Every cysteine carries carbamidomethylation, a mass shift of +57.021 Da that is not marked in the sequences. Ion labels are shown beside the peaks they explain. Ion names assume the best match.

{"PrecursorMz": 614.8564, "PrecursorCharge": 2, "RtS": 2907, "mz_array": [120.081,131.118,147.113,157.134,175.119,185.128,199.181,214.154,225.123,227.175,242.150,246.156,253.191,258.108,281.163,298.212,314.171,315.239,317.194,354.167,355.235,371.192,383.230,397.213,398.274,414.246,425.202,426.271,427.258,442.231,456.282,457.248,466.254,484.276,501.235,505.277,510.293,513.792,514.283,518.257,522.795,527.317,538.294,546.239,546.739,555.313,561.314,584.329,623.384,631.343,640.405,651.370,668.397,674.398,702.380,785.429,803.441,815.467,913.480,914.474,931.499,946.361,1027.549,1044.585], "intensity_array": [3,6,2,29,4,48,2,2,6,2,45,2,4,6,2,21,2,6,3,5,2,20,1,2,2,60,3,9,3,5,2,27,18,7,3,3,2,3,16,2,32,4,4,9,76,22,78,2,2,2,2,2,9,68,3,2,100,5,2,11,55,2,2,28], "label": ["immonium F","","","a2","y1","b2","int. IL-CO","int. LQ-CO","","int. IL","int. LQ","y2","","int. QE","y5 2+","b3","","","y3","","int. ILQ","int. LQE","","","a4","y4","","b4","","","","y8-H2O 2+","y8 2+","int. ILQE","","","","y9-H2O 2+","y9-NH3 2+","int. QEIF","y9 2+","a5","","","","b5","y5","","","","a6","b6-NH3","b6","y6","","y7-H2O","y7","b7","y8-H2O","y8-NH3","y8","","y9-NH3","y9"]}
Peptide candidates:
- AILQEIFPAAR [confident]
Modified residues: none
Calculated monoisotopic mass: 1227.6976 Da
Precursor mass error: +0.6 ppm
Intensity explained: 83%
Bonds covered: 9 of 10
Order not fixed by the main ion series: A1-I2

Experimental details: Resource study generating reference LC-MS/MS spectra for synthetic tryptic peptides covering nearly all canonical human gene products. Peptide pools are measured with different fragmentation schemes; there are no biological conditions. Sample conditions: run type: standard. The spectra were recorded with HCD fragmentation. Sample: chemically synthesised peptides.